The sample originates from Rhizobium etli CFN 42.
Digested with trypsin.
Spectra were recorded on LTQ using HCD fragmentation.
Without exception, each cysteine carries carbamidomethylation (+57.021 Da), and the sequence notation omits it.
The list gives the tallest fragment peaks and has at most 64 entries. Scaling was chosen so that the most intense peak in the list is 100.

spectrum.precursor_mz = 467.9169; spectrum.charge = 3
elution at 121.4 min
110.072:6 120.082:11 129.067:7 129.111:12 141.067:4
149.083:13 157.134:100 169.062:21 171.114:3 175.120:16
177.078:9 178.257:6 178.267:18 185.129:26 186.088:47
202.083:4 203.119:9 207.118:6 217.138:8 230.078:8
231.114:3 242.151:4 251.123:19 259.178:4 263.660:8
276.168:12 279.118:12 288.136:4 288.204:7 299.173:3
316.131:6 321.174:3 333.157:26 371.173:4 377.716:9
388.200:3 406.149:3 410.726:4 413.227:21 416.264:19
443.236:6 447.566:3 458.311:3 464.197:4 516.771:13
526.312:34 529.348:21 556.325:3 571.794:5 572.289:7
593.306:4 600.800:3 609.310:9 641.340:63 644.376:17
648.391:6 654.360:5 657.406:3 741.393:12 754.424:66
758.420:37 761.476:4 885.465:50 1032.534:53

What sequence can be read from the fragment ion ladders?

The precursor appears at m/z 467.9169 with charge 3+; its neutral mass is 1400.729 Da.

Starting from water plus a proton (19.018), the y series reads from the C-terminus:
y1 175.120: +156.102 = R
y2 276.168: +101.048 = T
y3 413.227: +137.059 = H
y4 526.312: +113.085 = L/I
y5 641.340: +115.028 = D
y6 754.424: +113.084 = L/I
y7 885.465: +131.041 = M
y8 1032.534: +147.069 = F
Intact peptide (MH+) less the final y ion: 369.20 = a stretch that the mass alone does not identify

b series from the N-terminal end, starting value H+ (1.007):
b2 185.129: +184.122 = a gap that could be A + L/I
b3 242.151: +57.022 = G

The complement of y 1032.534 lies 128.06 from b 242.151: Q

Sequence with mass gaps: [184.122]GQFMLDLHTR. I and L are not distinguished.

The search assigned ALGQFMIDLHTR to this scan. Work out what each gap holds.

184.122 Da is AL, whose residues add up to 184.121.
Its calculated mass is 1400.723 Da, and the precursor gives 1400.729.

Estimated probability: 99%
What each peak is: y1 175.12, y2 276.17, y3 413.23, y3++ 207.12, y4 526.31, y4++ 263.66, y5 641.34, y5++ 321.17, y6 754.42, y6++ 377.72, y7 885.47, y7++ 443.24, y8 1032.53, y8++ 516.77, y10++ 609.31, b2 185.13, b3 242.15, y9-H2O++ 571.79, y9-NH3++ 572.29, y10-NH3++ 600.80, a2 157.13, int(LG) 171.11, int(GQ) 186.09, int(FM-CO) 251.12, int(FM) 279.12, int(LGQ) 299.17, int(GQF) 333.16, int(GQFM) 464.20, immonium H 110.07, immonium F 120.08